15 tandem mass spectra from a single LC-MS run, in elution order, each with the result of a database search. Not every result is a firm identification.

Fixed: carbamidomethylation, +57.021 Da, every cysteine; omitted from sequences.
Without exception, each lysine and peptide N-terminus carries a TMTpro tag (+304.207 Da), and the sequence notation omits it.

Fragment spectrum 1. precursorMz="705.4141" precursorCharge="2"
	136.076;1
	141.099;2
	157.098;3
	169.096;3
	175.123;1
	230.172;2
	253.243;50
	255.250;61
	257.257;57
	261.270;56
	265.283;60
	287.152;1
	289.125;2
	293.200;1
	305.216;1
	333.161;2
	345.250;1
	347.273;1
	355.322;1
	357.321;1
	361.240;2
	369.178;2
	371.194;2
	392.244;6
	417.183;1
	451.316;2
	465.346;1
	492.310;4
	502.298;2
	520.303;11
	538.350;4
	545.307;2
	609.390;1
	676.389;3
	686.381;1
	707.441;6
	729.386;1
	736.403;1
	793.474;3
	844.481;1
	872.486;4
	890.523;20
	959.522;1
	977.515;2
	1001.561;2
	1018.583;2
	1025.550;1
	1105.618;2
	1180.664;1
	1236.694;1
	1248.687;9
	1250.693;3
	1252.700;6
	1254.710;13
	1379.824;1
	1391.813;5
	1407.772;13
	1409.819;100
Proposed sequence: SQPSPASK (0.90)
Share of listed intensity explained: 30%; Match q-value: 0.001; Observed mass: 1408.814 Da; Order not shown by the fragments: S4-P5
Annotated peaks:
- tag ion, 305.216
- b(1), 392.244
- y(1), 451.316
- a(2), 492.310
- b(2)-H2O, 502.298
- b(2), 520.303
- y(2), 538.350
- y(3), 609.390
- b(4)-H2O, 686.381
- y(5), 793.474
- a(6), 844.481
- b(6), 872.486
- y(6), 890.523
- b(7), 959.522
- y(7)-NH3, 1001.561
- y(7), 1018.583
- prec, 1409.819

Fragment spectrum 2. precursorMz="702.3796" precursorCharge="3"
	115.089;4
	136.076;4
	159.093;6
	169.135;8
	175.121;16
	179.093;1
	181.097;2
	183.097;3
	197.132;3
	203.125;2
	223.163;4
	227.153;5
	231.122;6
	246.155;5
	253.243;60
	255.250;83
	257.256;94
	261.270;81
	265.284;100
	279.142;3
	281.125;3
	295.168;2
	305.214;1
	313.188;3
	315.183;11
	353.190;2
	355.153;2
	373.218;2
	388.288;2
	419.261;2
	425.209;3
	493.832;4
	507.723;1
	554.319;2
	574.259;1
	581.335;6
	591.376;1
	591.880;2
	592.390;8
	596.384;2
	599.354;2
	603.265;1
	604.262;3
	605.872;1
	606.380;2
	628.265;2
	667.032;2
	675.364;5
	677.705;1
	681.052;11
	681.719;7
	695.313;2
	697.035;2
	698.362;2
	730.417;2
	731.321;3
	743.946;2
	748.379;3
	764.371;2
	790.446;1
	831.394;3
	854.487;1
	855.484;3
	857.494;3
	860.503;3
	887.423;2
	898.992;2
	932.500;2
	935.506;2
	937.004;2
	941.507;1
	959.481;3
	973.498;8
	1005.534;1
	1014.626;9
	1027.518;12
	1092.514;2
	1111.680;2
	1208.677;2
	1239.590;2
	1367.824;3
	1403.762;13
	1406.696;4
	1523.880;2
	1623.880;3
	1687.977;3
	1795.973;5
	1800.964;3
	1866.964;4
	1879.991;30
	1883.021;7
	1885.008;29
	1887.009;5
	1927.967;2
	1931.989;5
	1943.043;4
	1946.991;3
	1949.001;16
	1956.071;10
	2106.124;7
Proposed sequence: NYKPVM[+15.9949]QTTGDAR (0.90)
Share of listed intensity explained: 9%; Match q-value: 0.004; Species: Cricetulus griseus; Observed mass: 2104.117 Da; Order not shown by the fragments: Y2-K3, M6-G10
Annotated peaks:
- imm. Y, 136.076
- y(1), 175.121
- y(3)(2+), 181.097
- y(2), 246.155
- tag ion, 305.214
- b(1), 419.261
- a(2), 554.319
- y(6)-NH3, 603.265
- b(5)(2+), 605.872
- prec-CH4SO(3+), 681.052
- y(7)-NH3, 731.321
- y(8)-CH4SO, 831.394
- b(3), 1014.626
- y(10)-CH4SO, 1027.518
- b(4), 1111.680

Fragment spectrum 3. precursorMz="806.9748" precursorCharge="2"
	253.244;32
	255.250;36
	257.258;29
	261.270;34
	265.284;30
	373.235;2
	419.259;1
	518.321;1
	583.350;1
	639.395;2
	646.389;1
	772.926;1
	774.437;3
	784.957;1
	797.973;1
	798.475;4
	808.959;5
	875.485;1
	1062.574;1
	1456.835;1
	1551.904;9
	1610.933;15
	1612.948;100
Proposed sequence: NVQQTVSTK (0.90)
Share of listed intensity explained: 35%; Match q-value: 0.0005; Species: Cricetulus griseus; Observed mass: 1611.935 Da; Order not shown by the fragments: S7-K9
Annotated peaks:
- b(1), 419.259
- b(2), 518.321
- y(3), 639.395
- b(4), 774.437
- prec-H2O(2+), 797.973
- b(5), 875.485
- prec, 1612.948

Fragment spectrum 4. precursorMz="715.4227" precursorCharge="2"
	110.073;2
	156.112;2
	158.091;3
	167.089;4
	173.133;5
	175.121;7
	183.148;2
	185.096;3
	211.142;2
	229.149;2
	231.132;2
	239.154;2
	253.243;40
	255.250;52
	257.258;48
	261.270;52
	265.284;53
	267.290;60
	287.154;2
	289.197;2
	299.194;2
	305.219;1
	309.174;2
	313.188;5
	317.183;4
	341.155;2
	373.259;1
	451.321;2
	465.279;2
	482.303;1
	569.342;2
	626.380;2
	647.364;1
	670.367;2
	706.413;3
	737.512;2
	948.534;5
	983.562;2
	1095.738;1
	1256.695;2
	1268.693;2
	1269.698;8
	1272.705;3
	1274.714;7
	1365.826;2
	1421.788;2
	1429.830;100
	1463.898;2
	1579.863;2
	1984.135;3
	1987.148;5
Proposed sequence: PSASLTSPPLR (0.90)
Share of listed intensity explained: 24%; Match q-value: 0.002; Species: Cricetulus griseus; Observed mass: 1428.831 Da; Order not shown by the fragments: P1-S4, L5-T6, P8-L10
Annotated peaks:
- y(1)-NH3, 158.091
- y(1), 175.121
- y(4)-NH3, 465.279
- y(4), 482.303
- y(5), 569.342
- b(4), 647.364
- prec-H2O(2+), 706.413
- b(7), 948.534
- prec, 1429.830

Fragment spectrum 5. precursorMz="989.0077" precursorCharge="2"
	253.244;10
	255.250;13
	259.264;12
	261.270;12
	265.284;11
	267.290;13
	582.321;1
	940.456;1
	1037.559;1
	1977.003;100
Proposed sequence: NYPCTPESLCK (0.60)
Observed mass: 1976.001 Da
Annotated peaks:
- b(2), 582.321
- b(5), 940.456
- y(6), 1037.559
- prec, 1977.003

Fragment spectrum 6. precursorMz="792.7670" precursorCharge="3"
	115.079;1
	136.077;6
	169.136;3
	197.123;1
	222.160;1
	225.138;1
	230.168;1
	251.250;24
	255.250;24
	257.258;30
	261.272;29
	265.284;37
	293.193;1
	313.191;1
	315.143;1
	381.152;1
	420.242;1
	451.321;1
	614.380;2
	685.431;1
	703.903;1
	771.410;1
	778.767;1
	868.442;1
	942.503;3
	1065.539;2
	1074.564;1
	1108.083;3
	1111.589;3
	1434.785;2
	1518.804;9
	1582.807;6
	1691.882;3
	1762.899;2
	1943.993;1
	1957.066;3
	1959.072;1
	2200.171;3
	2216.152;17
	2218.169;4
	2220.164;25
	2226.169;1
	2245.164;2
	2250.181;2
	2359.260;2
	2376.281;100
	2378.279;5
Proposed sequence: DIPRPVTYTSPCAYK (0.90)
Share of listed intensity explained: 33%; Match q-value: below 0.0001; Observed mass: 2375.279 Da; Order not shown by the fragments: I2-S10, P11-C12
Annotated peaks:
- imm. Y, 136.077
- b(1), 420.242
- y(1), 451.321
- y(2), 614.380
- y(3), 685.431
- y(5), 942.503
- b(10), 1434.785
- b(12), 1691.882
- b(13), 1762.899
- y(14), 1957.066
- prec, 2376.281

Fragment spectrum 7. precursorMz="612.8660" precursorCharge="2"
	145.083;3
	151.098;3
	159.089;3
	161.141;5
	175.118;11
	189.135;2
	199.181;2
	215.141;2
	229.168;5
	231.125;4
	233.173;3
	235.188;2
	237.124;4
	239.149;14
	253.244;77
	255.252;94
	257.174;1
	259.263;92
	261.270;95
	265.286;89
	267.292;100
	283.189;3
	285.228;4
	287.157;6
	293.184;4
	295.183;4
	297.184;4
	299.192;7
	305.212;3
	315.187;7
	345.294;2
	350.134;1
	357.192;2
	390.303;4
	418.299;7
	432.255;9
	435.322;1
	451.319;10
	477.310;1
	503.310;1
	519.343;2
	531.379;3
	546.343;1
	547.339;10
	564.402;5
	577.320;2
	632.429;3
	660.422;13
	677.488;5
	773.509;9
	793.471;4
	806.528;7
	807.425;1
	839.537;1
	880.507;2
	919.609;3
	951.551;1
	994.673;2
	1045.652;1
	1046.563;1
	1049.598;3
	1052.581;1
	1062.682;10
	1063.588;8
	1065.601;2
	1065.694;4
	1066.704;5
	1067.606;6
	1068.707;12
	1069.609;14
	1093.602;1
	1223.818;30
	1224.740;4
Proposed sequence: ILFDSAVR (0.90)
Share of listed intensity explained: 5%; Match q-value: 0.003; Species: Cricetulus griseus; Observed mass: 1223.717 Da; Order not shown by the fragments: F3-D4
Annotated peaks:
- y(1), 175.118
- tag ion, 305.212
- a(1), 390.303
- b(1), 418.299
- y(4), 432.255
- b(2), 531.379
- b(4), 793.471
- y(7), 807.425
- b(5), 880.507
- b(6), 951.551

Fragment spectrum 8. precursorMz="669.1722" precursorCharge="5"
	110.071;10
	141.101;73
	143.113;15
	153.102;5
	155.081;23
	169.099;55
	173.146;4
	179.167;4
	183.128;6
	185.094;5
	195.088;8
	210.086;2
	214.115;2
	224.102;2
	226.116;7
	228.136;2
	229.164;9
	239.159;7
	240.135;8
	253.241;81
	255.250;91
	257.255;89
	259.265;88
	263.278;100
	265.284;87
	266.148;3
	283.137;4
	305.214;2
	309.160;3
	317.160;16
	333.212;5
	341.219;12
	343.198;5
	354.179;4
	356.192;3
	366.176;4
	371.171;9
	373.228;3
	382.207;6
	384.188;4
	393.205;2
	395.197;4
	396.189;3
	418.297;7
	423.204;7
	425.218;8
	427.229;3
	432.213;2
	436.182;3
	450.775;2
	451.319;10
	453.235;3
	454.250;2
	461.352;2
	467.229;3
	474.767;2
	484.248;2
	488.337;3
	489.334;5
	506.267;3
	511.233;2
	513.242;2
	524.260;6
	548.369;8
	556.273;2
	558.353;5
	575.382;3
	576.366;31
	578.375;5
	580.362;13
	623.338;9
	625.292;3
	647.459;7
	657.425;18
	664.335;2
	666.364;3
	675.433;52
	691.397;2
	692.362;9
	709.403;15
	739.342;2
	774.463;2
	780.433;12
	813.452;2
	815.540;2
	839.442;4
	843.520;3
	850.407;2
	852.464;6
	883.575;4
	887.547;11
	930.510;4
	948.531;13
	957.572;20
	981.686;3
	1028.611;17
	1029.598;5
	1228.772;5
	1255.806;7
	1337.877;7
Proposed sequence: LASVPAGGAVAVSAAPGSAAPAASSAPAAEEK (0.90)
Share of listed intensity explained: 19%; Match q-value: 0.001; Species: Cricetulus griseus; Observed mass: 3340.825 Da; Order not shown by the fragments: P5-A6, V10-A26, P27-A28
Annotated peaks:
- tag ion, 305.214
- y(4)-NH3(2+), 382.207
- b(1), 418.297
- y(1), 451.319
- y(6)(2+), 474.767
- b(2), 489.334
- a(3), 548.369
- b(3)-H2O, 558.353
- b(3), 576.366
- y(2), 580.362
- b(4)-H2O, 657.425
- b(4), 675.433
- y(3)-H2O, 691.397
- y(3), 709.403
- y(4), 780.433
- b(6), 843.520
- y(6)-H2O, 930.510
- y(6), 948.531
- b(8), 957.572
- b(9), 1028.611

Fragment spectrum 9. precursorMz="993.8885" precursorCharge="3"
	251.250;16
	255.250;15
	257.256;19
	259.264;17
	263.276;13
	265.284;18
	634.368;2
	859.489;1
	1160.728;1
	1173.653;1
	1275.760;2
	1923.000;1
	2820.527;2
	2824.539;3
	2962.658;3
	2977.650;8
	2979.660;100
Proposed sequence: SIEPQVVGFSGLADDKNYK (0.60)
Observed mass: 2978.644 Da
Annotated peaks:
- b(3), 634.368
- b(5), 859.489
- y(4), 1160.728
- y(16)(2+), 1173.653
- y(5), 1275.760
- prec, 2979.660

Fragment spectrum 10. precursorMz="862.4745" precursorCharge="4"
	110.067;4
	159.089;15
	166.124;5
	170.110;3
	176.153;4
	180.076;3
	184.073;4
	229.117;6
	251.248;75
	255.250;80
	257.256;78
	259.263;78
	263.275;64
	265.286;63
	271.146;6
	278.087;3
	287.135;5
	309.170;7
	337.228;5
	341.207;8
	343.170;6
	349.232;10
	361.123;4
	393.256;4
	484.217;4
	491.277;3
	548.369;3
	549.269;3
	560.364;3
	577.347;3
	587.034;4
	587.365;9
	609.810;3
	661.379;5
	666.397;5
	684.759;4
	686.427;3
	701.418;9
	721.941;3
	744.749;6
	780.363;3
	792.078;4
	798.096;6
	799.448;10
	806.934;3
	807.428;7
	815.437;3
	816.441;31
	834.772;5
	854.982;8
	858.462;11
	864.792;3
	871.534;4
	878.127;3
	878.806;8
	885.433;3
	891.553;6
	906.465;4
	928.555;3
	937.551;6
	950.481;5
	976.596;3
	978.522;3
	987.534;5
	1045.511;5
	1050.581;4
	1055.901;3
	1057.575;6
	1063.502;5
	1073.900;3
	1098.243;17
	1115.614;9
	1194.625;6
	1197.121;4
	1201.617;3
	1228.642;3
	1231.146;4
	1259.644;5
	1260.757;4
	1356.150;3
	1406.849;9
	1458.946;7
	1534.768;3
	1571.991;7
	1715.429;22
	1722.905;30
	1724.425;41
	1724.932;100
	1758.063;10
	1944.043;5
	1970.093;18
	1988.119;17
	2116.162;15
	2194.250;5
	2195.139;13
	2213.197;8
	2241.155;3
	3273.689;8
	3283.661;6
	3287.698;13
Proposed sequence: EGPIDLGACNQDDWISAVRPVIEKR (0.90)
Share of listed intensity explained: 14%; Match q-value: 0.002; Species: Cricetulus griseus; Observed mass: 3445.869 Da; Order not shown by the fragments: E1-G2, P3-I4, I15-R19, P20-R25
Annotated peaks:
- imm. W, 159.089
- y(6)(3+), 349.232
- b(2), 491.277
- b(4), 701.418
- b(5), 816.441
- b(8), 1057.575
- y(16)(2+), 1115.614
- y(18)(2+), 1231.146
- y(19)(2+), 1259.644
- y(11), 1571.991
- y(12), 1758.063
- y(14)-H2O, 1970.093
- y(14), 1988.119
- y(15), 2116.162
- y(16)-NH3, 2213.197

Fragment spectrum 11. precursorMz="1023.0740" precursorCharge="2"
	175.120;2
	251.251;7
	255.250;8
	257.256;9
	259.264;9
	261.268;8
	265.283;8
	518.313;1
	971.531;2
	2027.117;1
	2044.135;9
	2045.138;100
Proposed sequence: EVASQVGVPLQDLMVR (0.60)
Observed mass: 2044.133 Da
Annotated peaks:
- y(1), 175.120
- y(4), 518.313
- y(8), 971.531
- prec, 2045.138

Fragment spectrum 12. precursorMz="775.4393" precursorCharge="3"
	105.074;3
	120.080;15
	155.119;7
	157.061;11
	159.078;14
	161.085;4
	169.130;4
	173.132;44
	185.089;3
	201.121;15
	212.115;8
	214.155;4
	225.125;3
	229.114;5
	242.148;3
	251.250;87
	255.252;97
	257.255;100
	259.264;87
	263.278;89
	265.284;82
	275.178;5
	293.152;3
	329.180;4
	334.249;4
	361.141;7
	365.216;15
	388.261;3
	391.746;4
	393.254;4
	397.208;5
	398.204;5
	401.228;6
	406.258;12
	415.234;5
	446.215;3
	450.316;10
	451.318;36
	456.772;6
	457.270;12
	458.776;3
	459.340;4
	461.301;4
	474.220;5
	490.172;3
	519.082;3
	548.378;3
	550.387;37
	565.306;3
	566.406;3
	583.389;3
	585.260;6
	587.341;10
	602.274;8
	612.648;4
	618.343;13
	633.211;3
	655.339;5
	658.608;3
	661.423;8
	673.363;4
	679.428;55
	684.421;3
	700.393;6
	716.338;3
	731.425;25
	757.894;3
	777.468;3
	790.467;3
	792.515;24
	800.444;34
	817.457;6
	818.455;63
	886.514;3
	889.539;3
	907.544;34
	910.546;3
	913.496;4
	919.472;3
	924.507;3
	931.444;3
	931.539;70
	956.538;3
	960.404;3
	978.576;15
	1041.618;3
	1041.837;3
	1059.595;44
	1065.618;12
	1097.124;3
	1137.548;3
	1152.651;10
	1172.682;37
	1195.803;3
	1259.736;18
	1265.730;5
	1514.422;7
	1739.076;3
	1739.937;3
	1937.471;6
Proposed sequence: TPDLSIQLSSADLEVK (0.99)
Share of listed intensity explained: 36%; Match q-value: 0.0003; Species: Cricetulus griseus; Observed mass: 2323.296 Da; Order not shown by the fragments: P2-D3
Annotated peaks:
- SIQ internal, 329.180
- b(1), 406.258
- y(1), 451.318
- y(2), 550.387
- b(3), 618.343
- y(3)-H2O, 661.423
- y(3), 679.428
- b(4), 731.425
- y(4), 792.515
- b(5)-H2O, 800.444
- b(5), 818.455
- y(5)-H2O, 889.539
- y(5), 907.544
- b(6), 931.539
- y(6), 978.576
- b(7), 1059.595
- y(7), 1065.618
- y(8), 1152.651
- b(8), 1172.682
- y(9), 1265.730

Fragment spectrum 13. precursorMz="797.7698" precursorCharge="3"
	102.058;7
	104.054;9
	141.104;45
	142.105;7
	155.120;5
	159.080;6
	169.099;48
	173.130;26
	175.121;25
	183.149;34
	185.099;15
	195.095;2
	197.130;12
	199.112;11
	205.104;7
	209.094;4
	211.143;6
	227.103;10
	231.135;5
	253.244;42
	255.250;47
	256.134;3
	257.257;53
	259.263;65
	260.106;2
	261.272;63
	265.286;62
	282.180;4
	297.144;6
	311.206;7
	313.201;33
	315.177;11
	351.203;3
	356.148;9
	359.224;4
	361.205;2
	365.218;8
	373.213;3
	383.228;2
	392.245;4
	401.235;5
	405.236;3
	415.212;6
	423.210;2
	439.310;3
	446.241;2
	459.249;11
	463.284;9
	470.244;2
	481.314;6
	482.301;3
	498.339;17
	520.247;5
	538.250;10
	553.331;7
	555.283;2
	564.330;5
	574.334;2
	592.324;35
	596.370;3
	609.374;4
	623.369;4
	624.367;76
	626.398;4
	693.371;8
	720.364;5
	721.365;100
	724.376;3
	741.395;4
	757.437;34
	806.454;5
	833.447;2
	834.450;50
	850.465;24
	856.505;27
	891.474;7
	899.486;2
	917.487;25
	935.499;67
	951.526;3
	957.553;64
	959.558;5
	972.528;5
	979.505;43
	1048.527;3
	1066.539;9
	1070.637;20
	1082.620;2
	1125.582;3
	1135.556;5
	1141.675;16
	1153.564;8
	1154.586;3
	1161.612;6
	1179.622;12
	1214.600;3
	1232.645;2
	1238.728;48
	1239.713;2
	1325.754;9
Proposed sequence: SAEEITMSPAITVMQPILR (0.99)
Share of listed intensity explained: 40%; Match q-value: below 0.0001; Observed mass: 2390.288 Da; Order not shown by the fragments: P16-L18
Annotated peaks:
- imm. M, 104.054
- y(1), 175.121
- PAI internal, 282.180
- PAIT internal, 383.228
- b(1), 392.245
- b(2), 463.284
- MQPI internal, 470.244
- y(4)-NH3, 481.314
- y(4), 498.339
- a(3), 564.330
- b(3), 592.324
- y(5)-NH3, 609.374
- y(5), 626.398
- a(4), 693.371
- b(4), 721.365
- y(6), 757.437
- a(5), 806.454
- b(5), 834.450
- y(7), 856.505
- b(6)-H2O, 917.487
- b(6), 935.499
- y(8), 957.553
- b(7)-H2O, 1048.527
- b(7), 1066.539
- y(9), 1070.637
- a(8), 1125.582
- b(8)-H2O, 1135.556
- y(10), 1141.675
- b(8), 1153.564
- y(11), 1238.728
- y(12), 1325.754

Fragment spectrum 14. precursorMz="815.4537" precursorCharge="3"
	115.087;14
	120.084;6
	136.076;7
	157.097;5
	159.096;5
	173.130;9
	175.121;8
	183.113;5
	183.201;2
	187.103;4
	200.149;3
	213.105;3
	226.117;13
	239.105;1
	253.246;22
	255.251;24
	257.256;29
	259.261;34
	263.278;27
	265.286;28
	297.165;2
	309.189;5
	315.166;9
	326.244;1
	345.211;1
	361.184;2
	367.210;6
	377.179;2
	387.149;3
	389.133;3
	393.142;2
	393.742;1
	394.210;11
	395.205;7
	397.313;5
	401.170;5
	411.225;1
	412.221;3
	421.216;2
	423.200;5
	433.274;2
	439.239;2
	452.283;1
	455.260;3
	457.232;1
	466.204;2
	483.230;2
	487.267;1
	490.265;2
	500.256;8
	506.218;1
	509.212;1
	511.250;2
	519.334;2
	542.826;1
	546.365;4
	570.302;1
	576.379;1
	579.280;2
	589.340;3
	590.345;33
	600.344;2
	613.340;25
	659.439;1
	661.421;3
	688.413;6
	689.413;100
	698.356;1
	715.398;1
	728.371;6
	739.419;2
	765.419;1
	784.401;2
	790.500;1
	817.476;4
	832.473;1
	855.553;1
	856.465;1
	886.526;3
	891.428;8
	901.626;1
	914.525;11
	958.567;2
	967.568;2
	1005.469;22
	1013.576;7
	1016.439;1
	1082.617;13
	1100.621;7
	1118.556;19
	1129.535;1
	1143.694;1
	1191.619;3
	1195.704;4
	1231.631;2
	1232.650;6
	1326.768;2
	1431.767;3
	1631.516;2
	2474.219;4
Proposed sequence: GLDVPQVSLIINYDLPNNR (0.99)
Share of listed intensity explained: 45%; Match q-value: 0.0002; Observed mass: 2443.339 Da; Order not shown by the fragments: G1-D3, P5-Q6, P16-N18
Annotated peaks:
- imm. Y, 136.076
- y(1), 175.121
- PQ internal, 226.117
- QVS internal, 315.166
- NYD internal, 393.142
- PQVS internal, 412.221
- y(4)-NH3, 483.230
- y(4), 500.256
- b(3), 590.345
- y(5), 613.340
- a(4), 661.421
- b(4), 689.413
- y(6), 728.371
- a(6), 886.526
- y(7), 891.428
- b(6), 914.525
- y(8), 1005.469
- b(8)-H2O, 1082.617
- b(8), 1100.621
- y(9), 1118.556
- b(9)-H2O, 1195.704
- y(10), 1231.631
- y(12), 1431.767

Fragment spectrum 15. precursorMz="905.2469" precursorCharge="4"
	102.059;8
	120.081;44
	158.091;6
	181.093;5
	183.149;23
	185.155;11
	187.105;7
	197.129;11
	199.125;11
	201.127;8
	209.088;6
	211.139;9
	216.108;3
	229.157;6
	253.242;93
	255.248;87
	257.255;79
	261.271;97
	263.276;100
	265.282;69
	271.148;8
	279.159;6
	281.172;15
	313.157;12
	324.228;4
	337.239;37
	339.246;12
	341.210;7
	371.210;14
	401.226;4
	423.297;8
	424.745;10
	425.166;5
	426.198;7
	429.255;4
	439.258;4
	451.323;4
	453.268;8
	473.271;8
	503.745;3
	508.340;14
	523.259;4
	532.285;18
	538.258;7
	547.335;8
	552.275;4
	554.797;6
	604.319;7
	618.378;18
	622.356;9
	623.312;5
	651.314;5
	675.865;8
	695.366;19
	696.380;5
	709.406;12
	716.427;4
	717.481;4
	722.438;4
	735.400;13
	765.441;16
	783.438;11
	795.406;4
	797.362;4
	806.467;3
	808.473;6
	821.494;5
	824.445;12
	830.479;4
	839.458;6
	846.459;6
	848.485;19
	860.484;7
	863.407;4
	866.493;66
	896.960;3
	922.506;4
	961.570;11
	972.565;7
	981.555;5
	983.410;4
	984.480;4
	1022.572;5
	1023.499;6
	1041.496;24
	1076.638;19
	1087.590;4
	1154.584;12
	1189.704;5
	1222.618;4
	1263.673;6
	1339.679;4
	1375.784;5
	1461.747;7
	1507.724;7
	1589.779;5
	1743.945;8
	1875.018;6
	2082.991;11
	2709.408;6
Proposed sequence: IEAFTPLLEPAQEPVILLGQIGCDSNGK (0.99)
Share of listed intensity explained: 24%; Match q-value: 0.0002; Species: Cricetulus griseus; Observed mass: 3616.958 Da; Order not shown by the fragments: I1-E2, P6-L7, E9-E13, P14-L18, G19-Q20, S25-N26
Annotated peaks:
- imm. F, 120.081
- PLL internal, 324.228
- PVIL internal, 423.297
- EPAQ internal, 426.198
- EPVI internal, 439.258
- y(1), 451.323
- PLLE internal, 453.268
- y(2), 508.340
- b(2), 547.335
- b(3), 618.378
- y(4), 709.406
- b(4), 765.441
- y(5), 824.445
- b(5)-H2O, 848.485
- b(5), 866.493
- y(6), 984.480
- y(7)-H2O, 1023.499
- y(7), 1041.496
- b(7), 1076.638
- y(8), 1154.584
- b(8), 1189.704
- y(10), 1339.679
- b(13), 1743.945
- y(15), 1875.018

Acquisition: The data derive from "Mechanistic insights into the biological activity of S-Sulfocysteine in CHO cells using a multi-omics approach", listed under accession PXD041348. Sample from Cricetulus griseus. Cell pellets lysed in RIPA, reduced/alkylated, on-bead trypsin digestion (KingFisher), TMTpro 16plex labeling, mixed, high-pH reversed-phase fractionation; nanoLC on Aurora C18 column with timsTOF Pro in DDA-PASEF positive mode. Sample conditions: run type: fraction series; strain: CHO-K1 GS; material: cells; extract: tryptic peptides, high pH reversed-phase fraction; fraction: fraction 3. Digestion of the proteins employed trypsin. The peptides were measured on timsTOF Pro.